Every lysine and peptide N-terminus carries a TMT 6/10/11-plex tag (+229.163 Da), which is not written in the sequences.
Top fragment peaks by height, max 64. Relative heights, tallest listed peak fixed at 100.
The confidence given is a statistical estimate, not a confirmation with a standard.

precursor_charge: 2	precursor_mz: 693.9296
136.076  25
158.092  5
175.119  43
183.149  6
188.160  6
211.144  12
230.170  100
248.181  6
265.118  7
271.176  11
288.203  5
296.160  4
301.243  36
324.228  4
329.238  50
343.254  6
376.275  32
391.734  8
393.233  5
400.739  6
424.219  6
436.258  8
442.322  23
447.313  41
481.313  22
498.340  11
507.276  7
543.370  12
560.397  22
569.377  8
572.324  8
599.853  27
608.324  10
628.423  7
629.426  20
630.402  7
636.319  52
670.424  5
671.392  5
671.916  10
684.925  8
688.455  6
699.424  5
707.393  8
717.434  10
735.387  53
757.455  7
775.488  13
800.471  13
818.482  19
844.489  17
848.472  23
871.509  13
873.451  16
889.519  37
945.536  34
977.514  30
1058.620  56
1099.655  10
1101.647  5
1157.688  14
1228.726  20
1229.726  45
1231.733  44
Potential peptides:
1. VLTSSTAPLIR: 99%
Molecular formula: C59[13C]4H112N15[15N]O18; Error: +0.1 ppm; Explained intensity: 48%; Bond coverage: 9 of 10; Protein: UPF0488 protein CG14286 (CG14286, Q9VE11); Protein positions: 74-84; Measured neutral mass: 1385.845 Da; Residues the ladder does not order: P8-L9
Peaks accounted for:
136.076  25 ?
158.092  5 y1-NH3+
175.119  43 y1+
183.149  6 ?
188.160  6 ?
211.144  12 ?
230.170  100 tag ion
248.181  6 ?
265.118  7 ?
271.176  11 y2-NH3+
288.203  5 y2+
296.160  4 ?
301.243  36 a1+
324.228  4 internal-PLI
329.238  50 b1+
343.254  6 ?
376.275  32 ?
391.734  8 ?
393.233  5 ?
400.739  6 ?
424.219  6 ?
436.258  8 ?
442.322  23 b2+
447.313  41 ?
481.313  22 y4-NH3+
498.340  11 y4+
507.276  7 ?
543.370  12 b3+
560.397  22 ?
569.377  8 y5+
572.324  8 ?
599.853  27 ?
608.324  10 ?
628.423  7 ?
629.426  20 ?
630.402  7 b4+
636.319  52 ?
670.424  5 y6+
671.392  5 ?
671.916  10 ?
684.925  8 parent-H2O++
688.455  6 ?
699.424  5 b5-H2O+
707.393  8 ?
717.434  10 b5+
735.387  53 ?
757.455  7 y7+
775.488  13 ?
800.471  13 b6-H2O+
818.482  19 b6+
844.489  17 y8+
848.472  23 ?
871.509  13 b7-H2O+
873.451  16 ?
889.519  37 b7+
945.536  34 y9+
977.514  30 ?
1058.620  56 y10+
1099.655  10 b9+
1101.647  5 ?
1157.688  14 ?
1228.726  20 ?
1229.726  45 ?
1231.733  44 ?

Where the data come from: Organism of origin: Drosophila melanogaster. Experimental condition: run type: fraction series; strain: w1118; material: thorax (skeletal muscle), male; mixed conditions: age 1 week and 8 weeks; fraction: 6. The proteins were cleaved with trypsin. The mass spectrometer used was Orbitrap Fusion, with HCD as the fragmentation method.